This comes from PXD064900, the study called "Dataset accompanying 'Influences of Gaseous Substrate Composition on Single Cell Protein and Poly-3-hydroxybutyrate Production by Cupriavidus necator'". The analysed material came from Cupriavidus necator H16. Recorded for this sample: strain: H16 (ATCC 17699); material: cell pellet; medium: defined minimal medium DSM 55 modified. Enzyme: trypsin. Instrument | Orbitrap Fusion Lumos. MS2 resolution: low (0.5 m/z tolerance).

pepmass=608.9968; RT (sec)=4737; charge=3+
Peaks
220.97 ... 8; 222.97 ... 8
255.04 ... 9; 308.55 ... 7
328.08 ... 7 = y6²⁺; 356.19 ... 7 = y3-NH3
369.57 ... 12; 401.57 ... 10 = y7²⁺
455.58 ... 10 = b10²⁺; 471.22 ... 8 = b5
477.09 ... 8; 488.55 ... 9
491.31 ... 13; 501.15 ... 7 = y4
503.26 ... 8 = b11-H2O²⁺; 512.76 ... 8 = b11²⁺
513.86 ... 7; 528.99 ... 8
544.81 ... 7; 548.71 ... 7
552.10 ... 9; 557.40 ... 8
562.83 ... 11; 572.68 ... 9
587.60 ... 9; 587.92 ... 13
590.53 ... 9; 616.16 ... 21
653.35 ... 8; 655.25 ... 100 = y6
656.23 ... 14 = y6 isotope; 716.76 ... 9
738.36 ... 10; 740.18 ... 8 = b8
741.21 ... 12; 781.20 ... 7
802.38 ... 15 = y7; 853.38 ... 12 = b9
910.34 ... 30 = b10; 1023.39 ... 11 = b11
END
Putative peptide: AGADRTPALGLM[+15.9949]PGQVVR (probable)
Molecular formula: C77H133N25O24S
Monoisotopic mass: 1823.9676 Da
Bond coverage: 7 of 17
Protein: Imidazole glycerol phosphate synthase subunit HisH (hisH, A0AAE6DHJ5)
Position in protein: 98-115
Observed mass: 1823.969 Da
Stretches of unproven order: A1-R5, T6-A8, P13-G14, Q15-R18